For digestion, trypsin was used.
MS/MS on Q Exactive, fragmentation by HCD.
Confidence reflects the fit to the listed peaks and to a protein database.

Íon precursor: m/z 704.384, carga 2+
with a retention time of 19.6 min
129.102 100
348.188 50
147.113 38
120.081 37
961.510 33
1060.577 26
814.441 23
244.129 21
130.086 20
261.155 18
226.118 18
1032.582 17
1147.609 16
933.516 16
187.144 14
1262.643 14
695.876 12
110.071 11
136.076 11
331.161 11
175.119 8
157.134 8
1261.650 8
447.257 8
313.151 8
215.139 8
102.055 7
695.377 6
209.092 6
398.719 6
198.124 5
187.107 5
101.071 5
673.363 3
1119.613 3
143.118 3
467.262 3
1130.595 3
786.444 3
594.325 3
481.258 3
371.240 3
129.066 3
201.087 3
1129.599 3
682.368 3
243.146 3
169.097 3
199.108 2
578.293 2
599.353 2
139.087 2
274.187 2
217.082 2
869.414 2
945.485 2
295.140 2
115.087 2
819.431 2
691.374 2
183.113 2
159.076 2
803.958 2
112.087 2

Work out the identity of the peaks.
147.11 = y_1; 261.16 = y_2; 348.19 = y_3; 447.26 = y_4; 594.33 = y_5; 215.14 = b_2; 371.24 = b_3; 599.35 = b_5; 814.44 = b_7; 961.51 = b_8; 481.26 = b_8^2; 1060.58 = b_9; 1147.61 = b_10; 1261.65 = b_11; 129.10 = y_1-18; 130.09 = y_1-17; 243.15 = y_2-18; 244.13 = y_2-17; 331.16 = y_3-17; 398.72 = b_7-18^2; 1129.60 = b_10-18; 187.14 = a_2; 786.44 = a_7; 933.52 = a_8; 1032.58 = a_9; 1119.61 = a_10; 695.38 = prec-18^2; 695.88 = prec-17^2; 169.10 = VS-18 internal; 187.11 = VS internal; 101.07 = immonium Q; 102.06 = immonium E; 112.09 = immonium R-17; 120.08 = immonium F; 1130.60 = b_10-18 isotope

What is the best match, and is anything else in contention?
TLREVSQFVSNK (0.99)

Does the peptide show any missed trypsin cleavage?
Count: 1. Location: after R3.

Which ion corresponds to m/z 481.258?
The ion at m/z 481.258 is b_8^2, corresponding to the first 8 residues (TLREVSQF), charge 2+.